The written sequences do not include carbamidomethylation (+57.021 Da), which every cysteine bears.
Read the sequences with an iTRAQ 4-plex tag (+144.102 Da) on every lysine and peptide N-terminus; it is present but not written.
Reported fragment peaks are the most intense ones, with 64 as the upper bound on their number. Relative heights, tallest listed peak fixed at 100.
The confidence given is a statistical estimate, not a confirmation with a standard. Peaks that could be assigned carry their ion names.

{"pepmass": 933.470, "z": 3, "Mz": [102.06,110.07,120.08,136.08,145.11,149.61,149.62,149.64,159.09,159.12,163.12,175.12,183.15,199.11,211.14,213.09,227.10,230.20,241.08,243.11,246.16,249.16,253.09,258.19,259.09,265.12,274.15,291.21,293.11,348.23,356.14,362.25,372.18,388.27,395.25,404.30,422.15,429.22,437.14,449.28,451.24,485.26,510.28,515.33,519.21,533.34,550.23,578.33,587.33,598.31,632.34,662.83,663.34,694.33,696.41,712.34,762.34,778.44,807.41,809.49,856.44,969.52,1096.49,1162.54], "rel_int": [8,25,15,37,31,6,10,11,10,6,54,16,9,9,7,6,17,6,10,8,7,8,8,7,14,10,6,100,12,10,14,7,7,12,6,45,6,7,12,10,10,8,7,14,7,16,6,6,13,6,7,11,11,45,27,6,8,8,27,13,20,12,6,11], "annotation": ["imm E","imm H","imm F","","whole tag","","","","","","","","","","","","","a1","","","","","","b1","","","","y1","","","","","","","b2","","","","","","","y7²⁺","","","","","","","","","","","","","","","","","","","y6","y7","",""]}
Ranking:
1) LHSQEEDFRLQNSTLMAEFSK (0.45)

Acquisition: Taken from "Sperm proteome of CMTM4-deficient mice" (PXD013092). Sampled organism(s): Mus musculus. The sample: material: sperm; itraq mix: Cmtm4 knockout and wild type. Proteins were proteolysed with trypsin. Source instrument: Q Exactive.